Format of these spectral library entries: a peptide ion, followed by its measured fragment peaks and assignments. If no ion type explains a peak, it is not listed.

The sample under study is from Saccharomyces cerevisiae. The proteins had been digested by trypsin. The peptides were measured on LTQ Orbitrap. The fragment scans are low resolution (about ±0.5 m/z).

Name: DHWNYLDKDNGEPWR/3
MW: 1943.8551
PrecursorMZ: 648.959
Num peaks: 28
253.04 12 b2+
439.14 7 b3+
458.27 29 y3+
459.40 4 y3+ iso1
501.48 13 y8++
553.36 3 b4+
558.79 6 y9++
587.42 3 y4+
594.45 7 b9++
610.76 32 y14+++
615.47 7 y10++
697.08 13 y11++
698.35 2 b5-H2O+
716.36 5 b5+
717.26 1 b5+ iso1
744.53 11 b12++
754.04 34 y12++
758.45 12 y6+
759.50 2 y6+ iso1
829.43 8 b6+
830.56 1 b6+ iso1
847.12 100 y13++
873.44 11 y7+
874.45 3 y7+ iso1
944.46 6 b7+
1001.54 2 y8+
1002.61 1 y8+ iso1
1116.49 2 y9+
Chance of being right: 0.99

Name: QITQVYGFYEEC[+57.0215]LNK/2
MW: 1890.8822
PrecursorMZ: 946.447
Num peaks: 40
325.24 2 b3-H2O+
453.37 3 b4-H2O+
454.27 7 b4-NH3+
534.23 12 y4+
535.39 3 y4+ iso1
553.29 27 b5-NH3+
554.36 3 b5-NH3+ iso1
570.36 7 b5+
663.31 12 y5+
715.45 7 b6-H2O+
716.41 8 b6-NH3+
717.30 2 b6-NH3+ iso1
733.51 6 b6+
773.38 7 b7-NH3+
792.38 19 y6+
793.45 2 y6+ iso1
825.90 5 y13++
919.30 6 b8-H2O+
920.32 19 b8-NH3+
921.33 3 b8-NH3+ iso1
937.63 100 parent-H2O++
955.36 4 y7+
1083.50 7 b9-NH3+
1100.44 4 b9+
1101.46 2 b9+ iso1
1102.45 11 y8+
1103.42 3 y8+ iso1
1159.46 57 y9+
1160.57 21 y9+ iso1
1211.44 3 b10-H2O+
1322.59 65 y10+
1323.61 20 y10+ iso1
1340.57 4 b11-H2O+
1358.48 7 b11+
1421.54 14 y11+
1422.62 4 y11+ iso1
1549.65 6 y12+
1550.68 2 y12+ iso1
1650.54 9 y13+
1651.58 7 y13+ iso1
Chance of being right: 0.99